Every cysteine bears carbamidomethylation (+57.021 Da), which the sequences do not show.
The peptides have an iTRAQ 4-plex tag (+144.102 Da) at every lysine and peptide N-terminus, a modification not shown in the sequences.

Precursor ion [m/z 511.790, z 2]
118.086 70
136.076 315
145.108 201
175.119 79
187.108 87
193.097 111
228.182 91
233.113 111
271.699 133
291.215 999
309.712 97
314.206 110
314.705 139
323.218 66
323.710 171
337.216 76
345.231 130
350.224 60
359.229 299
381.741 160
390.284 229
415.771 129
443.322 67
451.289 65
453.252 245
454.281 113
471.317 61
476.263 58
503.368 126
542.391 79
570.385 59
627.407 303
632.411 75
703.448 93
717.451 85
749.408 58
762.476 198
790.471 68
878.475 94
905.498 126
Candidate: RGIVGYDV
Confidence in the match: high, 98%
Modifications: only the fixed ones
Elemental formula: C43[13C]3H75N12[15N]O13
Calculated mass: 1021.5678 Da
Intensity explained: 34%
Backbone bonds with an ion: 5 of 7
Stretches of unproven order: R1-I3
Peak identities: y1+ at 118.086; y2+ at 233.113; b3+ at 471.317; b4+ at 570.385; b5+ at 627.407; b5++ at 314.206; b6+ at 790.471; b7+ at 905.498; b7++ at 453.252; a3+ at 443.322; a4+ at 542.391; a6+ at 762.476; immonium Y at 136.076; tag ion at 145.108

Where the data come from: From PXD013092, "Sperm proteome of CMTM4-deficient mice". The sample was taken from Mus musculus. Cmtm4 knockout mice made by CRISPR-Cas9 show male infertility. Sperm proteins from pooled knockout and wild-type mice were compared by iTRAQ-labelled quantitative proteomics. Sample conditions: material: sperm; itraq mix: Cmtm4 knockout and wild type. Digestion of the proteins employed trypsin. What were the spectra measured on? Q Exactive.